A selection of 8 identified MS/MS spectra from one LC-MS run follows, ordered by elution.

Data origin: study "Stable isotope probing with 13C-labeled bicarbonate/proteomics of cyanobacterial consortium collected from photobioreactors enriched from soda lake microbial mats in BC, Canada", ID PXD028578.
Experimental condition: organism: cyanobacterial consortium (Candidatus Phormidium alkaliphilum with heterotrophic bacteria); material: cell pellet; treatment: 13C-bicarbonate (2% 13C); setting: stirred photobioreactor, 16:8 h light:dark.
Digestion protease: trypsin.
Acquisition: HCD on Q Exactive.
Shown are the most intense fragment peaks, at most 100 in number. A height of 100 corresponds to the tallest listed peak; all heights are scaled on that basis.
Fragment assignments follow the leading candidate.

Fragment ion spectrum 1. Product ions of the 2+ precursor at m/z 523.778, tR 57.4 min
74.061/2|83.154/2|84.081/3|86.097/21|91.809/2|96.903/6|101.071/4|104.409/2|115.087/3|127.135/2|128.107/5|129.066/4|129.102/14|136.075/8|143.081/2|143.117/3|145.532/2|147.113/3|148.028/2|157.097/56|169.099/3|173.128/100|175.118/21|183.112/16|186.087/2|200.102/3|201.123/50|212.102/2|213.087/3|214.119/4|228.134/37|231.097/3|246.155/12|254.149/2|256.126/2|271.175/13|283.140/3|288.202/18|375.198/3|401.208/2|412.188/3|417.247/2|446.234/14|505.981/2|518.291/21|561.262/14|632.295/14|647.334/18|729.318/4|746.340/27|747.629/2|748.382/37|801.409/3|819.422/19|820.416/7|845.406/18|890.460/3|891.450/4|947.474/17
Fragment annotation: {"175.118": "y1 +R", "288.202": "y2 +L", "417.247": "y3 +E", "518.291": "y4 +T", "647.334": "y5 +E", "748.382": "y6 +T", "819.422": "y7 +A", "890.460": "y8 +A", "947.474": "y9 +G", "157.097": "b2 +VG", "228.134": "b3 +A", "271.175": "y2-NH3", "801.409": "y7-H2O", "401.208": "y7-H2O++", "129.102": "a2", "101.071": "internal GA-CO", "115.087": "internal AA-CO", "129.066": "internal GA", "143.081": "internal AA", "200.102": "internal GAA", "213.087": "internal TE-H2O", "231.097": "internal TE", "74.061": "immonium T", "86.097": "immonium L/I"}
Ranked matches:
#1 VGAATETELR | high, 99%
Share of listed intensity explained: 48% | Cleavages seen: 9 of 9 | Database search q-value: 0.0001
Probably co-isolated: SIVNADAEAR, charge 2, m/z 523.27; its peaks: b2 201.123, y2 246.155, y3 375.198, y4 446.234, y5 561.262, y6 632.295, y7 746.340, y8 845.406

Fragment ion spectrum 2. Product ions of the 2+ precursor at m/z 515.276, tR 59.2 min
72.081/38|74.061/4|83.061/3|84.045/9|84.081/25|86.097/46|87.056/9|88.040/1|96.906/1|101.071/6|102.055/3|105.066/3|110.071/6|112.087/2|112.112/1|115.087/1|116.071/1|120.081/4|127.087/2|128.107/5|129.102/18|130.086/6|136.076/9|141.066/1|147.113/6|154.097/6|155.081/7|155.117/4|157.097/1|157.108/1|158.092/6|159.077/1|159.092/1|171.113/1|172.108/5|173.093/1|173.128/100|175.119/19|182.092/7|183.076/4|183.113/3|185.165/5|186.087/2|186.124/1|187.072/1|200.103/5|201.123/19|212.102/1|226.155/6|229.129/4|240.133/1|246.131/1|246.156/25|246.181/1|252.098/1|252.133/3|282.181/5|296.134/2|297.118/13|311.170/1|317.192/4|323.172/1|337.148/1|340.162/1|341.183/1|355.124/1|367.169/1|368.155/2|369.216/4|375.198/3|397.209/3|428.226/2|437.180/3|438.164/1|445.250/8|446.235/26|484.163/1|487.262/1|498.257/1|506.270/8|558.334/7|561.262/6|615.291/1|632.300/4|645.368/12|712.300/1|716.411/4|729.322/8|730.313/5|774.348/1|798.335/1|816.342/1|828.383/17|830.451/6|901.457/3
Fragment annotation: {"175.119": "y1 +R", "246.156": "y2 +A", "317.192": "y3 +A", "445.250": "y4 +Q", "558.334": "y5 +L", "645.368": "y6 +S", "716.411": "y7 +A", "830.451": "y8 +N", "200.103": "b2 +QA", "157.108": "y1-H2O", "158.092": "y1-NH3", "229.129": "y2-NH3", "428.226": "y4-NH3", "182.092": "b2-H2O", "183.076": "b2-NH3", "296.134": "b3-H2O", "297.118": "b3-NH3", "367.169": "b4-H2O", "368.155": "b4-NH3", "101.071": "a1", "172.108": "a2", "506.270": "precursor-H2O++", "84.045": "immonium Q-NH3", "86.097": "immonium L/I", "87.056": "immonium N", "112.087": "immonium R-NH3"}
Ranked matches:
#1 QANASLQAAR | high, 99%
Share of listed intensity explained: 34% | Cleavages seen: 8 of 9 | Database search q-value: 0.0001

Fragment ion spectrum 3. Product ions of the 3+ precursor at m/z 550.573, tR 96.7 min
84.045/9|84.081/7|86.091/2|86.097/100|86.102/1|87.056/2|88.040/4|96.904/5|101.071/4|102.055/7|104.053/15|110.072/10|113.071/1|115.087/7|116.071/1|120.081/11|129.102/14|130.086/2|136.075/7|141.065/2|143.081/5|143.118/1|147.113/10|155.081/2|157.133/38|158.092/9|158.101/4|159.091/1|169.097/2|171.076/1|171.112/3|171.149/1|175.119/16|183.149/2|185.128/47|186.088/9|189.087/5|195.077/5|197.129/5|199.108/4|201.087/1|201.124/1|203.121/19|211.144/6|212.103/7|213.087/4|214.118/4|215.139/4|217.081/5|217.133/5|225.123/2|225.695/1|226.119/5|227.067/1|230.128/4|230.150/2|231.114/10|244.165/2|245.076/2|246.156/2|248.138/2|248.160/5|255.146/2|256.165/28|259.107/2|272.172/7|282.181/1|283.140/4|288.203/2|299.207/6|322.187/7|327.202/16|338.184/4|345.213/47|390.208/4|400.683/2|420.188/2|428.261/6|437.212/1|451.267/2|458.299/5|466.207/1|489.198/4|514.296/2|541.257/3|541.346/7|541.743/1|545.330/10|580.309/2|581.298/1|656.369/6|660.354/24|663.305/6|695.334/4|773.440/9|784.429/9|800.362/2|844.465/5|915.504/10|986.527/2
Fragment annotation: {"175.119": "y1 +R", "390.208": "y3 +QS", "663.305": "y6 +GTD", "800.362": "y7 +H", "400.683": "y7++", "466.207": "y8++ +M", "231.114": "b2 +MV", "158.092": "y1-NH3", "203.121": "a2", "84.045": "immonium E-H2O", "88.040": "immonium D", "101.071": "immonium Q", "102.055": "immonium E", "104.053": "immonium M", "110.072": "immonium H", "120.081": "immonium F"}
Ranked matches:
#1 MVPFDEMHGTDQSR | fairly high, 90%
Share of listed intensity explained: 18% | Cleavages seen: 6 of 13 | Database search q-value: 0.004
Probably co-isolated: NAMQDLGVPR, charge 2, m/z 550.78; its peaks: b2 186.088, y2 272.172, y4 428.261, y5 541.346, y6 656.369, y7 784.429

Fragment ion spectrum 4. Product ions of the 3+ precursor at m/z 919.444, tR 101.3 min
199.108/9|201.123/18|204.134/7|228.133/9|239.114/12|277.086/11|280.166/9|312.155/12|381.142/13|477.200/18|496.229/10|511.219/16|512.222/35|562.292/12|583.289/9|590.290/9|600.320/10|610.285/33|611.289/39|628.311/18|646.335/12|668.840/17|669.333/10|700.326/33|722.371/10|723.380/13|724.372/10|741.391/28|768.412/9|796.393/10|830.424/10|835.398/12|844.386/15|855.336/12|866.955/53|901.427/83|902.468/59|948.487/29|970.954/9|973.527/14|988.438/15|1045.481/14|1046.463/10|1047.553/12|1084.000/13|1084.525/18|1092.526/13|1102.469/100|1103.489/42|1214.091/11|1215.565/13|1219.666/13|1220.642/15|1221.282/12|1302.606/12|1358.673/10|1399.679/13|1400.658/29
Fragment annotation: {"844.386": "y8", "988.438": "y10 +GS", "1102.469": "y12 +GG", "1215.565": "y13 +L", "1302.606": "y14 +S", "700.326": "y15++ +P", "1214.091": "y24++", "201.123": "b2 +VT", "477.200": "b4 +EM[Oxidation]", "590.290": "b5 +I", "973.527": "b8 +VQR", "312.155": "b3-H2O", "562.292": "a5", "228.133": "internal LGG"}
Ranked matches:
#1 VTEM[Oxidation]IVQRPGETPSLGGGSSSGTSSYR | fairly high, 90%
Share of listed intensity explained: 26% | Cleavages seen: 11 of 26 | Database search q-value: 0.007

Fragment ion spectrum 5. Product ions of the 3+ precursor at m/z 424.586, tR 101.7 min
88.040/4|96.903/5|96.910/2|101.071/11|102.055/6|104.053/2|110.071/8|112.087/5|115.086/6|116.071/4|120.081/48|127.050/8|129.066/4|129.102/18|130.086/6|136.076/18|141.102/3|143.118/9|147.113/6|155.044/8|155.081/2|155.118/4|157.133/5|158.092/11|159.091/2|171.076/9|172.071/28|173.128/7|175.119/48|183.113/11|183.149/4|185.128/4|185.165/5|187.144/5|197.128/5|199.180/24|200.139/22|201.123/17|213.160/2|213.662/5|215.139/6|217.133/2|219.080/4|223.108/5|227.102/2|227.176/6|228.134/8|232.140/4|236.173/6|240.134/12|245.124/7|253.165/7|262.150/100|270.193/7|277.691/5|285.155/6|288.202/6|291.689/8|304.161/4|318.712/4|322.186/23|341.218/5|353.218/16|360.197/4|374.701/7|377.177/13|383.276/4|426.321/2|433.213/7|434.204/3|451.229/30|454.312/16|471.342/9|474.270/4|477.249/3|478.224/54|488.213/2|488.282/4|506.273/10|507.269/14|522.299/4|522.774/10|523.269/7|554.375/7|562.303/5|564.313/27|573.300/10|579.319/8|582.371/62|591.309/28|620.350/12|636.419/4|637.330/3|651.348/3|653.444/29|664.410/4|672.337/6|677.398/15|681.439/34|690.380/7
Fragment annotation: {"175.119": "y1 +R", "262.150": "y2 +S", "377.177": "y3 +D", "478.224": "y4 +T", "591.309": "y5 +L", "690.380": "y6 +V", "270.193": "b2 +LR", "383.276": "b3 +I", "454.312": "b4 +A", "582.371": "b5 +Q", "291.689": "b5++", "681.439": "b6 +V", "158.092": "y1-NH3", "245.124": "y2-NH3", "573.300": "y5-H2O", "253.165": "b2-NH3", "664.410": "b6-NH3", "426.321": "a4", "554.375": "a5", "653.444": "a6", "341.218": "internal QVL", "88.040": "immonium D", "101.071": "immonium Q", "112.087": "immonium R-NH3"}
Ranked matches:
#1 LRIAQVLTDSR | high, 99%
Share of listed intensity explained: 43% | Cleavages seen: 9 of 10 | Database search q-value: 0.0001

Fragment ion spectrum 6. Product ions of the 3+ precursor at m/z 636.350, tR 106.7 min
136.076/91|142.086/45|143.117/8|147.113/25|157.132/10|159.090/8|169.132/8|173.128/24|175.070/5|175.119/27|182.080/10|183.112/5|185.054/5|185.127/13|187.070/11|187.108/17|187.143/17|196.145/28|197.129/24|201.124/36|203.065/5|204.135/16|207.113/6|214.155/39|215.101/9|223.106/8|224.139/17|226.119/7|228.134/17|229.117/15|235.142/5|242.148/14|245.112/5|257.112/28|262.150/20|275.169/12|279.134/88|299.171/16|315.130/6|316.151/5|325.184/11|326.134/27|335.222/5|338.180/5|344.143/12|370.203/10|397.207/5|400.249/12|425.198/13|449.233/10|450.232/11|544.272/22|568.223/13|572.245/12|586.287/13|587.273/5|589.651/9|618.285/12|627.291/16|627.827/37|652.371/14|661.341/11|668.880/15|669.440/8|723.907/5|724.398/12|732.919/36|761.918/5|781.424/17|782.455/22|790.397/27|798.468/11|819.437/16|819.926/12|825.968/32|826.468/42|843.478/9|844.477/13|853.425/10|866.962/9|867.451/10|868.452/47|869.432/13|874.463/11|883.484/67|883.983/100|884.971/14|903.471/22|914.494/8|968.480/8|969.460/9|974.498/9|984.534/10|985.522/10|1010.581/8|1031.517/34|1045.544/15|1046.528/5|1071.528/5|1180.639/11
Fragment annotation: {"147.113": "y1 +K", "400.249": "y4 +PGV", "669.440": "y6 +IR", "335.222": "y6++", "798.468": "y7 +E", "984.534": "y9 +AD", "668.880": "y12++ +RPV", "732.919": "y13++ +Q", "782.455": "y14++ +V", "825.968": "y15++ +S", "883.484": "y16++ +D", "142.086": "b1 +[Acetyl]-V", "257.112": "b2 +D", "344.143": "b3 +S", "723.907": "y13-H2O++", "724.398": "y13-NH3++", "874.463": "y16-H2O++", "326.134": "b3-H2O", "425.198": "b4-H2O", "229.117": "a2", "316.151": "a3", "826.468": "y15++ isotope", "883.983": "y16++ isotope"}
Ranked matches:
#1 [Acetyl]-VDSVQRPVADEIRPGVK | high, 98%
Share of listed intensity explained: 32% | Cleavages seen: 10 of 16 | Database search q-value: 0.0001

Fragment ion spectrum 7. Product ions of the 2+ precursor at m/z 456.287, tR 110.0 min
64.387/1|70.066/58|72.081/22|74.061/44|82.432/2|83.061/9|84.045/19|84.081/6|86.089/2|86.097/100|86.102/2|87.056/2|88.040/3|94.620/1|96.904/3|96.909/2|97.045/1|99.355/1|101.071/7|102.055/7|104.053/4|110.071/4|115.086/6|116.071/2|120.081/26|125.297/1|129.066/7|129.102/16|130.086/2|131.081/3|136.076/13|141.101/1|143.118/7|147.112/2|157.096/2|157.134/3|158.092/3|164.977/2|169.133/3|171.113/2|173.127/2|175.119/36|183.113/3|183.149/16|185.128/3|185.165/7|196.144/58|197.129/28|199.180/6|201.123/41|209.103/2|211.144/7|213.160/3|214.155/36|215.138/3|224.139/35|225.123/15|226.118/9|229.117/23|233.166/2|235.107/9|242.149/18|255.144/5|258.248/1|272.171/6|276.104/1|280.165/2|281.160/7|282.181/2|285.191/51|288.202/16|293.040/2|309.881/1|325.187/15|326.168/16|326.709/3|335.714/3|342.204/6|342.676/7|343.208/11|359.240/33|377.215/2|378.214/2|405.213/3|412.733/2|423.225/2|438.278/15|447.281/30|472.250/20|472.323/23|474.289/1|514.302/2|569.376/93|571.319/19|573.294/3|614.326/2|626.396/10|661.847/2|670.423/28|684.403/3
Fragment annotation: {"175.119": "y1 +R", "288.202": "y2 +L", "359.240": "y3 +A", "472.323": "y4 +L", "569.376": "y5 +P", "285.191": "y5++", "670.423": "y6 +T", "335.714": "y6++", "242.149": "b2 +QL", "158.092": "y1-NH3", "326.709": "y6-H2O++", "224.139": "b2-H2O", "225.123": "b2-NH3", "325.187": "b3-H2O", "326.168": "b3-NH3", "423.225": "b4-NH3", "101.071": "a1", "214.155": "a2", "447.281": "precursor-H2O++", "157.134": "internal LA-CO", "183.149": "internal PL-CO", "185.128": "internal LA", "197.129": "internal LT-H2O", "211.144": "internal PL", "215.138": "internal LT", "282.181": "internal PLA", "70.066": "immonium P", "74.061": "immonium T", "84.045": "immonium Q-NH3", "86.097": "immonium L/I"}
Ranked matches:
#1 QLTPLALR | high, 99%
Share of listed intensity explained: 61% | Cleavages seen: 6 of 7 | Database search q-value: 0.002

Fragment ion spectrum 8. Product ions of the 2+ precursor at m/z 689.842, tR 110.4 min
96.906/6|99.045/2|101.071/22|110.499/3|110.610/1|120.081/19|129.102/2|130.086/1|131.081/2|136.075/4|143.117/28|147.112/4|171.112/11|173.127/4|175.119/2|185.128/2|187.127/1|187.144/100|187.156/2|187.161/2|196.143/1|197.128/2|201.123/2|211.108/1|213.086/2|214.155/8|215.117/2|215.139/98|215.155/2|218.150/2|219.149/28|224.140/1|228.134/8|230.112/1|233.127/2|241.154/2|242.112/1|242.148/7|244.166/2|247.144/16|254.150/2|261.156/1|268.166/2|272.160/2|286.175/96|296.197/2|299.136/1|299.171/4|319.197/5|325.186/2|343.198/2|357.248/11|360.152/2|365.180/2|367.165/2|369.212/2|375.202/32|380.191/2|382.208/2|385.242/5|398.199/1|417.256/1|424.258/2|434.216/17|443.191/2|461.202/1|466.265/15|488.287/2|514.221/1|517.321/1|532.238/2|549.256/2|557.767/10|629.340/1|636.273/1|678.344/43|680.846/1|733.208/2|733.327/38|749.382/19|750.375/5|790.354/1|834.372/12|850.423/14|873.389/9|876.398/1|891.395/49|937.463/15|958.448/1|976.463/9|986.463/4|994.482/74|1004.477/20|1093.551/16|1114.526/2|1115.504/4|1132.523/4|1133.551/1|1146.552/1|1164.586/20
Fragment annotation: {"175.119": "y1 +R", "434.216": "y4 +AGM", "636.273": "y6 +SD", "733.327": "y7 +P", "367.165": "y7++", "834.372": "y8 +T", "891.395": "y9 +G", "1004.477": "y10 +L", "1132.523": "y11 +Q", "247.144": "b2 +FV", "375.202": "b3 +Q", "488.287": "b4 +L", "873.389": "y9-H2O", "986.463": "y10-H2O", "1114.526": "y11-H2O", "1115.504": "y11-NH3", "557.767": "y11-H2O++", "219.149": "a2", "254.150": "internal LGT-H2O", "272.160": "internal LGT", "299.171": "internal QLG", "369.212": "internal LGTP", "101.071": "immonium Q", "120.081": "immonium F"}
Ranked matches:
#1 FVQLGTPSDAGMR | high, 99%
Share of listed intensity explained: 30% | Cleavages seen: 8 of 12 | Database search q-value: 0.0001
Probably co-isolated: TLAVGSTAPDFTAK, charge 2, m/z 689.86; its peaks: y1 147.112, b2 215.139, y2 218.150, b3 286.175, y3 319.197, b4 385.242, y4 466.265, y6 678.344, y7 749.382, y8 850.423, y9 937.463, y10 994.482, y11 1093.551, y12 1164.586